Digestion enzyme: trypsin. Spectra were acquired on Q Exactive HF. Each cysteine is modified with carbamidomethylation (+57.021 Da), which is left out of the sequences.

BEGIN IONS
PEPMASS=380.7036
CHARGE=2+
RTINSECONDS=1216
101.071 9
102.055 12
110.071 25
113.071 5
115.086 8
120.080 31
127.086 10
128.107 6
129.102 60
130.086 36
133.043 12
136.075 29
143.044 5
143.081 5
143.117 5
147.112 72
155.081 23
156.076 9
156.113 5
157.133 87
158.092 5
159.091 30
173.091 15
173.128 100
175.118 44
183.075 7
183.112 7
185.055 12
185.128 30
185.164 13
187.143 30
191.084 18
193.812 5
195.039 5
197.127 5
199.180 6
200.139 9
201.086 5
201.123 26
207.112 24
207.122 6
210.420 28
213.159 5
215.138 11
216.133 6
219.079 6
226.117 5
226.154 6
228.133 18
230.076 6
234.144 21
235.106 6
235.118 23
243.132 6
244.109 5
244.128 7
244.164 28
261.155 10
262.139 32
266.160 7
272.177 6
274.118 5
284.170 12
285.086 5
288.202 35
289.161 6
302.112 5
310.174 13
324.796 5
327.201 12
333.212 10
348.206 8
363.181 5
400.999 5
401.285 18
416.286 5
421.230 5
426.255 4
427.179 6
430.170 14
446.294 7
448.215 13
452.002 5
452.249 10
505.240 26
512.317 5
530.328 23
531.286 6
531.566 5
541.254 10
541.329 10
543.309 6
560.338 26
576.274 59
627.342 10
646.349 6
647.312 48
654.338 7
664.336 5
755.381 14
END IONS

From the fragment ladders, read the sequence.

Since the precursor at m/z 380.7036 has charge 2+, its neutral mass is 759.393 Da.

In the y series, reading runs from the C-terminus and begins at water plus a proton (19.018):
y1 147.112: +128.094 = K
y2 262.139: +115.027 = D
y3 448.215: +186.076 = W
y4 505.240: +57.025 = G
y5 576.274: +71.034 = A
y6 647.312: +71.038 = A
End of the y ladder to MH+: 113.09 = L/I

LAAGWDK, calculated mass 759.392 Da, is the peptide that was matched. Note that the steps do not separate L from I.

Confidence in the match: 0.99
Peak assignments: 147.112 -> y1 | 262.139 -> y2 | 448.215 -> y3 | 505.240 -> y4 | 576.274 -> y5 | 647.312 -> y6 | 185.128 -> b2 | 129.102 -> y1-H2O | 130.086 -> y1-NH3 | 244.128 -> y2-H2O | 157.133 -> a2 | 430.170 -> int(AGWD) | 159.091 -> imm. W